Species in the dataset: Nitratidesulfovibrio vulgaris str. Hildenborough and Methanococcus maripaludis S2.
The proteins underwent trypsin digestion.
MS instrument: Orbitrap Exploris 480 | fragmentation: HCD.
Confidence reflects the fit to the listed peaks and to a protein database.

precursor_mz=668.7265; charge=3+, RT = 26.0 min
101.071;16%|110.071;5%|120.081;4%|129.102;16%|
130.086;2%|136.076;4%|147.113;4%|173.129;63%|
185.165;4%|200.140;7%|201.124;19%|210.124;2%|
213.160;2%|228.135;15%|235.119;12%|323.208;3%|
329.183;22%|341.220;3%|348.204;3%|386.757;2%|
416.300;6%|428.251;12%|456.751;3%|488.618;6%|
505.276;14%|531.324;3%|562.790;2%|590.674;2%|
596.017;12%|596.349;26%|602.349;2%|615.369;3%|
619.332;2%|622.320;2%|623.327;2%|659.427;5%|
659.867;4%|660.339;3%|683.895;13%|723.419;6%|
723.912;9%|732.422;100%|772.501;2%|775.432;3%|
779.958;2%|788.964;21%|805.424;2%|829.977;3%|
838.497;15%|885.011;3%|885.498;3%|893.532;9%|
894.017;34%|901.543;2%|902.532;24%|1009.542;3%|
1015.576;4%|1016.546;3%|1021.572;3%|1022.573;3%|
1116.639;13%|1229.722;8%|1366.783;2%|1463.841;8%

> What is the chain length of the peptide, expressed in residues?
The peptide is 17 residues long.

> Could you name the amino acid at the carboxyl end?
It is lysine (K).

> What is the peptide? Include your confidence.
TVQVIPHITNEIKDRIK [0.99]

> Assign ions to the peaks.
y1 +K at 147.113 | y3 +RI at 416.300 | y4 +D at 531.324 | y5 +K at 659.427 | y6 +I at 772.501 | y6^2 at 386.757 | y7 +E at 901.543 | y9 +TN at 1116.639 | y10 +I at 1229.722 | y10^2 at 615.369 | y11 +H at 1366.783 | y11^2 at 683.895 | y12 +P at 1463.841 | y12^2 at 732.422 | y13^2 +I at 788.964 | y14^2 +V at 838.497 | y15^2 +Q at 902.532 | b2 +TV at 201.124 | b3 +Q at 329.183 | b4 +V at 428.251 | y1-18 at 129.102 | y1-17 at 130.086 | y3-17^2 at 200.140 | y12-18^2 at 723.419 | y12-17^2 at 723.912 | y13-18^2 at 779.958 | y14-17^2 at 829.977 | y15-18^2 at 893.532 | y15-17^2 at 894.017 | a2 at 173.129 | internal VI-28 at 185.165 | internal VI at 213.160 | internal VQ at 228.135 | internal PH at 235.119 | internal QVI at 341.220 | internal IPH at 348.204 | imm Q at 101.071 | imm H at 110.071

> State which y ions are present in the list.
y1, y3, y4, y5, y6, y7, y9, y10, y11, y12, y13, y14 and y15.